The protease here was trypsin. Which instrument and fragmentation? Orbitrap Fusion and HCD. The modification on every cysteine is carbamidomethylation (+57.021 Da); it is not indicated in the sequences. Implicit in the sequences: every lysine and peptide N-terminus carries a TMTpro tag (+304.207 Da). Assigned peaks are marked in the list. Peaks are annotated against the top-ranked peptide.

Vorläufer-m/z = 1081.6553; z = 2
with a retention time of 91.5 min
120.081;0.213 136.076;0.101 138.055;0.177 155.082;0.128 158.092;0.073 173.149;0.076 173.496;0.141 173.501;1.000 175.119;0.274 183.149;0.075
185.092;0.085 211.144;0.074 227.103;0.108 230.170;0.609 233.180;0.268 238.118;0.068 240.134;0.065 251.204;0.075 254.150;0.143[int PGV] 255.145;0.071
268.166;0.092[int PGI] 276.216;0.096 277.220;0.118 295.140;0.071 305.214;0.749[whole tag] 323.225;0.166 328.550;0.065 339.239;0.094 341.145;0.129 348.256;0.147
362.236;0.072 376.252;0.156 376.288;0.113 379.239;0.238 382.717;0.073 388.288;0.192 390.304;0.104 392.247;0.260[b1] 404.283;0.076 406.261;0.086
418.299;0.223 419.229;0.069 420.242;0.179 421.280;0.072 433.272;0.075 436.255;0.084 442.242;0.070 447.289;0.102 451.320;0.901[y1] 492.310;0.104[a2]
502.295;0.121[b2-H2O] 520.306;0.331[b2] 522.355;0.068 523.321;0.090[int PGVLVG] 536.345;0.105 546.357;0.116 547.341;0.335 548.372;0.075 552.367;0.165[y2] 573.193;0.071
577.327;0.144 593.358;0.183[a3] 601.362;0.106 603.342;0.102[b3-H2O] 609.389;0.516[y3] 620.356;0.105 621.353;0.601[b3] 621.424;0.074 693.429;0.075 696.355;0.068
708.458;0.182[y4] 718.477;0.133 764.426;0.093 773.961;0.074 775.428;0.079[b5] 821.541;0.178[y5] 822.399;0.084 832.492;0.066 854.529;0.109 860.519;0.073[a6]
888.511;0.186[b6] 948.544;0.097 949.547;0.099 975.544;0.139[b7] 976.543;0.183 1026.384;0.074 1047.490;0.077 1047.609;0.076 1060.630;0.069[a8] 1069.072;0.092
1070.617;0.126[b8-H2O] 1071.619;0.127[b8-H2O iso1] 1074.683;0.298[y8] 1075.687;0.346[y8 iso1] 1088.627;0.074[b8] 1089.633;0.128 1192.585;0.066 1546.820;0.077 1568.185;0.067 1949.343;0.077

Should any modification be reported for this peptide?
No, there is none to report.

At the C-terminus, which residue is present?
Lysine (K).

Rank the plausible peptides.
{"SQTPGISLPGVLVGTK": 0.99}

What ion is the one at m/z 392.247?
The m/z 392.247 peak is b1, meaning the first residue (S), charge 1+.

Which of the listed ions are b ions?
b1, b2, b3, b5, b6, b7 and b8.